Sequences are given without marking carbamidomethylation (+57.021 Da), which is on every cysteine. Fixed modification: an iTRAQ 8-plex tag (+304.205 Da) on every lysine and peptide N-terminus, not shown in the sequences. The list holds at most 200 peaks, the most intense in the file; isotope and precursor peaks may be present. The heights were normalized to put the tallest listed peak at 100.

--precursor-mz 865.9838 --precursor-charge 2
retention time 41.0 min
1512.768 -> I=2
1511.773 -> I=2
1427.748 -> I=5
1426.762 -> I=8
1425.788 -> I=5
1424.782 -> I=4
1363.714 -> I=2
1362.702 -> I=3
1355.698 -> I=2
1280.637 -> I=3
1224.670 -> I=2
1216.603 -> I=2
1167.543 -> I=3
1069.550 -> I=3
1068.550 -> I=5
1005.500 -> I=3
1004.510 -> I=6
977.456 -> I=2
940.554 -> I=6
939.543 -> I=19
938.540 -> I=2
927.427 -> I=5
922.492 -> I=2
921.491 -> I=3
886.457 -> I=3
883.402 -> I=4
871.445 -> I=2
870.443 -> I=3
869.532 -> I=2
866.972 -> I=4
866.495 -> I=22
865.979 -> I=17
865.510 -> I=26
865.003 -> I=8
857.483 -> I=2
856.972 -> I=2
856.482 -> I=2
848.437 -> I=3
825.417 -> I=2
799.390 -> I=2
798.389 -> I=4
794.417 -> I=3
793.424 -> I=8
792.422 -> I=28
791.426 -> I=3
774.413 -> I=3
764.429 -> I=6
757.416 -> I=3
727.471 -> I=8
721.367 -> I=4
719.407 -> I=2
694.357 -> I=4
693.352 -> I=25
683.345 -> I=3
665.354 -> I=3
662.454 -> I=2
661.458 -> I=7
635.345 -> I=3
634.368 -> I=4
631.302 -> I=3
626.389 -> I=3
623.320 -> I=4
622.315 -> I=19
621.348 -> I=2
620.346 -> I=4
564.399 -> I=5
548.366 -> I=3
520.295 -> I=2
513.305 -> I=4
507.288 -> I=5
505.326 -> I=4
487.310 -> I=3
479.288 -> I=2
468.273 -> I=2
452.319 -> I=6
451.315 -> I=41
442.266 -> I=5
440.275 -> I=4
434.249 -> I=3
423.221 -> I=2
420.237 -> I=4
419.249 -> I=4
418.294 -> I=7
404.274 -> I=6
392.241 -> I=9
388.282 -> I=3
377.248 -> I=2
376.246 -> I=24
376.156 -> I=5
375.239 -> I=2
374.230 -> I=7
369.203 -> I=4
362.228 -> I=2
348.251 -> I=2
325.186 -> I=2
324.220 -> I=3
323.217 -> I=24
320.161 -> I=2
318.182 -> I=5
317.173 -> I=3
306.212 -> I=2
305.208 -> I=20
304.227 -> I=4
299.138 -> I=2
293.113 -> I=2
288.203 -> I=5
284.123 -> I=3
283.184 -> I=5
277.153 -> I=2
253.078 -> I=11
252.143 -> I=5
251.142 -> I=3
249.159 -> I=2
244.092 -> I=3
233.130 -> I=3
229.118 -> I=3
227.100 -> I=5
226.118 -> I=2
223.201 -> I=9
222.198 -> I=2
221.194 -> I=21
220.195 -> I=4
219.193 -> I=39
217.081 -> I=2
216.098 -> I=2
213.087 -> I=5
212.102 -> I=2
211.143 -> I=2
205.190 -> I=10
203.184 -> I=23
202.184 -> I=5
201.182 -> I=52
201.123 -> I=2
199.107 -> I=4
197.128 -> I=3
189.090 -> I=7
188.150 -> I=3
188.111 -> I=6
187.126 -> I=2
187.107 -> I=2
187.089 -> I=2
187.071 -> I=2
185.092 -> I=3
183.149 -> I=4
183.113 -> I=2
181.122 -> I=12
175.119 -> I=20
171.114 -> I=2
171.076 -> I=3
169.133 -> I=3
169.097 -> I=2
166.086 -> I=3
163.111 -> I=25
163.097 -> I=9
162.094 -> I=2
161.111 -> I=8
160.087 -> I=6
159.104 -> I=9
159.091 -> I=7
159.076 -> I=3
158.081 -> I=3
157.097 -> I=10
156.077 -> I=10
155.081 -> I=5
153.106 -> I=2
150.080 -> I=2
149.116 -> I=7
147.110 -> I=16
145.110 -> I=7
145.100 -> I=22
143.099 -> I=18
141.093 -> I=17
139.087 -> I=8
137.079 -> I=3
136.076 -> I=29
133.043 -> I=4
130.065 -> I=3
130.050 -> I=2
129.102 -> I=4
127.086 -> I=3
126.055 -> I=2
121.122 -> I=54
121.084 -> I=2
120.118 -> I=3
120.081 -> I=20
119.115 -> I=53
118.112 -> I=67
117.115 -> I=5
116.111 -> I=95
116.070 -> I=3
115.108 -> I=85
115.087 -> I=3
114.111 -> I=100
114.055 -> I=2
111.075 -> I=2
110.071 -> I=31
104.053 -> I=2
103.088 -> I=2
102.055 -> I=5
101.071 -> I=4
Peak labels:
  451.315 y1 +K
  564.399 y2 +I
  727.471 y3 +Y
  939.543 y5 +PD
  1224.670 y8 +DAV
  1355.698 y9 +M
  376.246 b1 +A
  507.288 b2 +M
  622.315 b3 +D
  693.352 b4 +A
  792.422 b5 +V
  1004.510 b7 +PD
  1167.543 b8 +Y
  1280.637 b9 +I
  774.413 b5-H2O
  348.251 a1
  479.288 a2
  665.354 a4
  764.429 a5
  856.972 precursor-H2O^2
  865.979 precursor^2
  104.053 immonium M
  136.076 immonium Y
  114.111 reporter
  115.108 reporter
  116.111 reporter
  117.115 reporter
  118.112 reporter
  119.115 reporter
  120.118 reporter
  121.122 reporter
  137.079 immonium Y iso1
  377.248 b1 iso1
  452.319 y1 iso1
  623.320 b3 iso1
  694.357 b4 iso1
  793.424 b5 iso1
  940.554 y5 iso1
Likeliest peptide: AMDAVPDYIK
Estimated confidence: firm, 99%
Close rivals: none
Elemental formula: C64[13C]14H127N17[15N]2O22S
Calculated mass: 1729.9534 Da
Precursor mass error: -0.2 ppm
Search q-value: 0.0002
Neutral mass: 1729.953 Da
Residues the ladder does not order: P6-D7

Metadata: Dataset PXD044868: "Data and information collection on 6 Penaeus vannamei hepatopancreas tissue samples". Taxonomy: Penaeus vannamei. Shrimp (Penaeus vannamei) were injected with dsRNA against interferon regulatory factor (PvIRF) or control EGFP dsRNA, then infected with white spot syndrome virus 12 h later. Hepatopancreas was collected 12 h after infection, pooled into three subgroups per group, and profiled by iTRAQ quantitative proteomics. The sample: material: hepatopancreas; treatment: white spot syndrome virus infection; time: 12 h post infection. The digestion used trypsin. Measurements were performed with Q Exactive HF as the instrument.